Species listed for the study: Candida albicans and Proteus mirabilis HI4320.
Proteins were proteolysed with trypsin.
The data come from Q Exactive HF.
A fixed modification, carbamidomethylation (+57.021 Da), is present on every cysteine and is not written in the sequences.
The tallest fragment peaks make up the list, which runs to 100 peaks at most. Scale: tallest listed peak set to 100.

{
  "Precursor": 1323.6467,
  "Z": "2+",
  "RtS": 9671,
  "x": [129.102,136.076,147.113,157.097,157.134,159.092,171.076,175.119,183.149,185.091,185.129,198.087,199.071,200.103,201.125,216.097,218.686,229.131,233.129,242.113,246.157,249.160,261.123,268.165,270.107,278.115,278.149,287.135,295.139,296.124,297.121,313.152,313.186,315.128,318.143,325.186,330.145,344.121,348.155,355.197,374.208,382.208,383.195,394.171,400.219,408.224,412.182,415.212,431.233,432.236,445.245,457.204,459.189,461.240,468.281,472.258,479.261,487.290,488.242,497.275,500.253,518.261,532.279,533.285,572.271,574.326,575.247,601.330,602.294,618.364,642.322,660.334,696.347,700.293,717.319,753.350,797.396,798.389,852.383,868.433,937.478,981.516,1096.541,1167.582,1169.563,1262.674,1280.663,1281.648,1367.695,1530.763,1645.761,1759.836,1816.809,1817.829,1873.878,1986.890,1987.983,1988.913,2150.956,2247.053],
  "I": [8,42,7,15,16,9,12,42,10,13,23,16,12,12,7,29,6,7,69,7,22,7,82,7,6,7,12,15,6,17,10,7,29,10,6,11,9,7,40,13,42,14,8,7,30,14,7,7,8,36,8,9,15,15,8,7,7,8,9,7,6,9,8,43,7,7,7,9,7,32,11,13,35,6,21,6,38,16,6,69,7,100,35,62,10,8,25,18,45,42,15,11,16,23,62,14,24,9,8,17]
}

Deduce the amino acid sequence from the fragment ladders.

Precursor m/z 1323.6467, charge 2+, neutral mass 2645.279 Da.

From the C-terminus, the y series, with water plus one proton (19.018) as its origin:
y1 175.119: +156.101 = R
y2 246.157: +71.038 = A
y3 432.236: +186.079 = W
y4 533.285: +101.049 = T
y5 696.347: +163.062 = Y
y6 797.396: +101.049 = T
y7 868.433: +71.037 = A
y8 981.516: +113.083 = L/I
y9 1096.541: +115.025 = D
y10 1167.582: +71.041 = A
y11 1280.663: +113.081 = L/I
y12 1367.695: +87.032 = S
y13 1530.763: +163.068 = Y
y15 1759.836: +229.073 = a gap, perhaps D + N
y? 1873.878: +114.042 = tentatively N, or G + G
From the last y ion to the whole peptide (MH+): 772.41 = a gap, left open

From the N-terminus, the b series, with one proton (1.007) as its origin:
b2 185.129: +184.122 = a gap, perhaps A + L/I
b3 313.186: +128.057 = Q
b4 400.219: +87.033 = S
b5 497.275: +97.056 = P
b6 660.334: +163.059 = Y

Given the precursor mass, the b ion at 660.334 and the y ion at 1873.878 break bonds that are 113.08 apart: L/I

Reading, N- to C-terminus: {184.122}QSPYL{114.042}{229.073}YSLADLATYTWAR (unresolved stretches are given as masses). L = Leu or Ile.

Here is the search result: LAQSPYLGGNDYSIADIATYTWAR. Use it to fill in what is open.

184.122 Da is LA, whose residues add up to 184.121.
114.042 Da is GG, whose residues add up to 114.043.
229.073 Da is ND, whose residues add up to 229.070.
The peptide's calculated mass is 2645.276 Da.

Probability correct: 99%
Annotation: 981.52 y8, 261.12 internal-PY, 868.43 y7, 233.13 internal-PY-CO, 1873.88 y17, 1167.58 y10, 1367.70 y12, 533.29 y4, 175.12 y1, 1530.76 y13, 136.08 imm(Y), 374.21 internal-PYL, 348.16 internal-SPY, 797.40 y6, 432.24 y3, 1096.54 y9, 696.35 y5, 400.22 b4, 216.10 internal-QS, 313.19 b3, 1280.66 y11, 185.13 b2, 246.16 y2, 2247.05 y20, 198.09 internal-QS-H2O, 157.13 a2, 461.24 internal-SPYL, 157.10 internal-SP-CO, 287.14 internal-AQS, 382.21 b4-H2O, 185.09 internal-SP, 660.33 b6, 200.10 internal-AQ, 1759.84 y15, 642.32 b6-H2O, 159.09 imm(W), 330.15 internal-SPY-H2O, 383.20 b4-NH3, 344.12 internal-GGND, 602.29 internal-PYLGGN, 415.21 y3-NH3, 313.15 internal-QSP, 201.13 internal-SI, 479.26 b5-H2O, 229.13 y2-NH3, 497.28 b5, 295.14 internal-QSP-H2O